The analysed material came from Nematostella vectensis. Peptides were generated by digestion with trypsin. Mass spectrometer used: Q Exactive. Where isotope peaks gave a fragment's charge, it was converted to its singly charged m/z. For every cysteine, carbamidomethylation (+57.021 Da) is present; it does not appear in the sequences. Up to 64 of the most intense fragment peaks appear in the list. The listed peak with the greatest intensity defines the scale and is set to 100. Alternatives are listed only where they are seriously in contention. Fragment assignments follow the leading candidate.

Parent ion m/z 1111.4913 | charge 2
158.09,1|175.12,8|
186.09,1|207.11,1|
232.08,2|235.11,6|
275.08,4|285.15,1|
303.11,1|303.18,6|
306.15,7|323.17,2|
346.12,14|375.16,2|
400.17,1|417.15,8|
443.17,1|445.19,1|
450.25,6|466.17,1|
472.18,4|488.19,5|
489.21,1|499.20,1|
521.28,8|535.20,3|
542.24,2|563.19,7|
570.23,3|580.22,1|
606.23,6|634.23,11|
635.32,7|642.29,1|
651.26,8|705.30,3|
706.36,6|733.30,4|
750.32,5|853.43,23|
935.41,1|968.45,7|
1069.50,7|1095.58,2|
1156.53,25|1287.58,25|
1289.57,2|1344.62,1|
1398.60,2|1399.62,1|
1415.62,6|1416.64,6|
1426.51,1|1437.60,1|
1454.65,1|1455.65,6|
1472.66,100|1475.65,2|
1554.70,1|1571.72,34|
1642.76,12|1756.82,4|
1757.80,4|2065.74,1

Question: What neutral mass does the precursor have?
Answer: 2220.968 Da, from (m/z − 1.00728) × 2.

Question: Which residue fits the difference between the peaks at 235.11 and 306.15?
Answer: gap=71.04; residue=alanine (A); residue mass=71.04

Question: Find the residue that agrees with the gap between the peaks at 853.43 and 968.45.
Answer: The gap is 115.02, which matches aspartate (D), residue mass 115.03.

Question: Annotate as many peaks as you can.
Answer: 158.09 y1-17, 175.12 y1, 186.09 int NA, 207.11 a2, 232.08 int AC, 235.11 b2, 275.08 int CN, 285.15 int NAV, 303.11 int AAC, 303.18 y2, 306.15 b3, 346.12 int ACN, 417.15 int AACN, 450.25 y3, 466.17 b4, 521.28 y4, 563.19 b5-17, 580.22 b5, 634.23 b6-17, 635.32 y5, 651.26 b6, 706.36 y6, 733.30 b7-17, 750.32 b7, 853.43 y7, 935.41 b9, 968.45 y8, 1069.50 y9, 1156.53 y10, 1287.58 y11, 1398.60 y12-17, 1415.62 y12, 1454.65 y13-18, 1455.65 y13-17, 1472.66 y13, 1554.70 y14-17, 1571.72 y14, 1642.76 y15, 1756.82 y16

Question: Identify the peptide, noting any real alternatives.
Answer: YAACNAVGQMSTDFANAFQR
Assignment confidence: 99%

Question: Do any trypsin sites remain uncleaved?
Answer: No missed sites.

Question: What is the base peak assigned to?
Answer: m/z 1472.66, ion y13, the last 13 residues (GQMSTDFANAFQR), charge 1+.

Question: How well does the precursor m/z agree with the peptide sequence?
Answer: m/z calculated: 1111.4913. Resulting error: 0.0 ppm.